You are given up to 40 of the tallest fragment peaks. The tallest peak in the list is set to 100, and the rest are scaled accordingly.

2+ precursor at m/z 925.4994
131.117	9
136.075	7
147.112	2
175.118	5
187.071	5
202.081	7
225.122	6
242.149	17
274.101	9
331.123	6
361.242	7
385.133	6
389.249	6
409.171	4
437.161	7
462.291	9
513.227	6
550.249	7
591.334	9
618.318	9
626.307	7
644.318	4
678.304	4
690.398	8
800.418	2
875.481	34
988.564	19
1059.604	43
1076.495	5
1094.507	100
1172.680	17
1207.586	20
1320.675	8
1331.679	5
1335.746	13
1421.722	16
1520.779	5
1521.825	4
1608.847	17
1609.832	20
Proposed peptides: {"LQSGEYIALGQVETTLK": "secure"}
Modifications: none | Calculated monoisotopic mass: 1848.9833 Da | Precursor error: +0.5 ppm | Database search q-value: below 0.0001 | Species: Mytilus edulis
Labelled peaks: y1+ +K = 147.112, y3+ +TL = 361.242, y4+ +T = 462.291, y5+ +E = 591.334, y6+ +V = 690.398, y8+ +GQ = 875.481, y9+ +L = 988.564, y10+ +A = 1059.604, y11+ +I = 1172.680, y12+ +Y = 1335.746, y14+ +GE = 1521.825, y15+ +S = 1608.847, b2+ +LQ = 242.149, b6+ = 678.304, b2-NH3+ = 225.122, internal GE = 187.071, internal SGE = 274.101, imm(Y) = 136.075
Likely co-fragmented peptide: NSEVTLIPTYDNDTLR (2+, m/z 925.96): y1+ = 175.118, b2+ = 202.081, b3+ = 331.123, y3+ = 389.249, y5+ = 618.318, y9+ = 1094.507, y10+ = 1207.586, y11+ = 1320.675, y12+ = 1421.722

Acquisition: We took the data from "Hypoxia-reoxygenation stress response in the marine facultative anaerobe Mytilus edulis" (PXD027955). Taxonomy: Mytilus edulis. Experimental condition: material: digestive gland mitochondria; extract: phosphoprotein enrichment; treatment: normoxic control. Enzyme used for proteolysis: trypsin. Measured on Q Exactive.